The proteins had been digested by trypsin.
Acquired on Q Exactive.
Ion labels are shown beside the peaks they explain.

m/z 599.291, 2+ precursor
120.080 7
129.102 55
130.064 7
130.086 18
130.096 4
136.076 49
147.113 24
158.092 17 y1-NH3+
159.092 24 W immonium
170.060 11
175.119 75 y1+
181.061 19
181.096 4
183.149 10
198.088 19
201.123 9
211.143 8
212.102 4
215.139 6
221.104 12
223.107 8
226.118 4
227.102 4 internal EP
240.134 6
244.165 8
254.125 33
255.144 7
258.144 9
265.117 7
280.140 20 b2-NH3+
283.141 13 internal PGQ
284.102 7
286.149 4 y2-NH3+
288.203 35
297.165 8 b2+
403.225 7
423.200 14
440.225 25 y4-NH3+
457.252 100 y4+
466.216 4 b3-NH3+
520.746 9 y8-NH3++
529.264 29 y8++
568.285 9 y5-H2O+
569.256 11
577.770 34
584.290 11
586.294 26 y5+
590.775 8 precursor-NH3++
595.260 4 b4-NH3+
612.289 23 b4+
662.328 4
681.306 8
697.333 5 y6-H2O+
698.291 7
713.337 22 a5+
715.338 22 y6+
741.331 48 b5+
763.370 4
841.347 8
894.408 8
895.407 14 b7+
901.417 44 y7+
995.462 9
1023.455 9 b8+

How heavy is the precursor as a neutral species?
That works out to 1196.567 Da: (m/z − 1.00728) × 2.

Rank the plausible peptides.
[+26.0157]-NRWEEPGQR, probability 0.90

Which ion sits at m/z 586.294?
The ion observed at m/z 586.294 is y5+. It represents the last 5 residues (EPGQR), charge 1+.

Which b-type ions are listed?
b2, b4, b5, b7 and b8.

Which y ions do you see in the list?
y1, y4, y5, y6, y7 and y8.